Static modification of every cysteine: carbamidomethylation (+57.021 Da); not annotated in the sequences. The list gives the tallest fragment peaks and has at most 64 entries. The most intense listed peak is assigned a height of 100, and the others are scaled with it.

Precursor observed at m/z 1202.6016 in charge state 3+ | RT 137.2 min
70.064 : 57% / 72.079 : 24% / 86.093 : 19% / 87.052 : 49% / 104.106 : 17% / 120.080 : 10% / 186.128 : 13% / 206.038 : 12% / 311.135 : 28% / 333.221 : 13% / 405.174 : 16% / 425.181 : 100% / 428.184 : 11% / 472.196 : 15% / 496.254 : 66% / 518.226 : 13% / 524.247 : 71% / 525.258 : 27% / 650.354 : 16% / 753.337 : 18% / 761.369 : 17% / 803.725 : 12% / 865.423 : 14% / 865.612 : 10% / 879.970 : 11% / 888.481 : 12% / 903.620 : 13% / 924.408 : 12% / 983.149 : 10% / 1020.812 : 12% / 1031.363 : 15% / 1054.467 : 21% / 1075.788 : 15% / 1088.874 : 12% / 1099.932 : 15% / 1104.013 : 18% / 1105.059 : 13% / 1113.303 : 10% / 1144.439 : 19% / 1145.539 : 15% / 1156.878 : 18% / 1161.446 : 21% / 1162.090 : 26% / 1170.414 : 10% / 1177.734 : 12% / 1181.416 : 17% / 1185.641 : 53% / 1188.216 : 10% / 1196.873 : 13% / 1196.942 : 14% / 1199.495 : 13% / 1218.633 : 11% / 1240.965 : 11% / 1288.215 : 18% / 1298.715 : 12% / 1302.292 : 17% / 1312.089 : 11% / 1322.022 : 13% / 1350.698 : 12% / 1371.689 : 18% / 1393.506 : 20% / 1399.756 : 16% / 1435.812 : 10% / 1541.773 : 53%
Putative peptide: FYNVPMLSSMIPDTQTPYVTLPTVIAEELGTR, carrying a sodium ion in place of a proton (+21.982 Da) at an undetermined site
P(correct): 0.40
Observed mass: 3604.783 Da
Assigned peaks:
70.064 : 57% [imm(P)] / 72.079 : 24% [imm(V)] / 86.093 : 19% [imm(L/I)] / 87.052 : 49% [none] / 104.106 : 17% [none] / 120.080 : 10% [imm(F)] / 186.128 : 13% [none] / 206.038 : 12% [none] / 311.135 : 28% [b2] / 333.221 : 13% [none] / 405.174 : 16% [none] / 425.181 : 100% [b3] / 428.184 : 11% [none] / 472.196 : 15% [none] / 496.254 : 66% [a4] / 518.226 : 13% [none] / 524.247 : 71% [b4] / 525.258 : 27% [none] / 650.354 : 16% [none] / 753.337 : 18% [none] / 761.369 : 17% [none] / 803.725 : 12% [none] / 865.423 : 14% [b7] / 865.612 : 10% [none] / 879.970 : 11% [y16²⁺] / 888.481 : 12% [y8] / 903.620 : 13% [none] / 924.408 : 12% [none] / 983.149 : 10% [none] / 1020.812 : 12% [none] / 1031.363 : 15% [none] / 1054.467 : 21% [none] / 1075.788 : 15% [none] / 1088.874 : 12% [none] / 1099.932 : 15% [none] / 1104.013 : 18% [none] / 1105.059 : 13% [y20-NH3²⁺] / 1113.303 : 10% [none] / 1144.439 : 19% [none] / 1145.539 : 15% [none] / 1156.878 : 18% [none] / 1161.446 : 21% [none] / 1162.090 : 26% [y21²⁺] / 1170.414 : 10% [none] / 1177.734 : 12% [none] / 1181.416 : 17% [none] / 1185.641 : 53% [y11] / 1188.216 : 10% [none] / 1196.873 : 13% [none] / 1196.942 : 14% [prec-NH3³⁺] / 1199.495 : 13% [none] / 1218.633 : 11% [y22²⁺] / 1240.965 : 11% [none] / 1288.215 : 18% [none] / 1298.715 : 12% [y12] / 1302.292 : 17% [none] / 1312.089 : 11% [none] / 1322.022 : 13% [none] / 1350.698 : 12% [none] / 1371.689 : 18% [none] / 1393.506 : 20% [none] / 1399.756 : 16% [y13] / 1435.812 : 10% [none] / 1541.773 : 53% [y28²⁺]

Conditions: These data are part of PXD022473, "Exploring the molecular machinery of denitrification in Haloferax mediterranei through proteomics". Organism(s): Haloferax mediterranei ATCC 33500. Cleaved with trypsin. The peptide ions were fragmented by CID.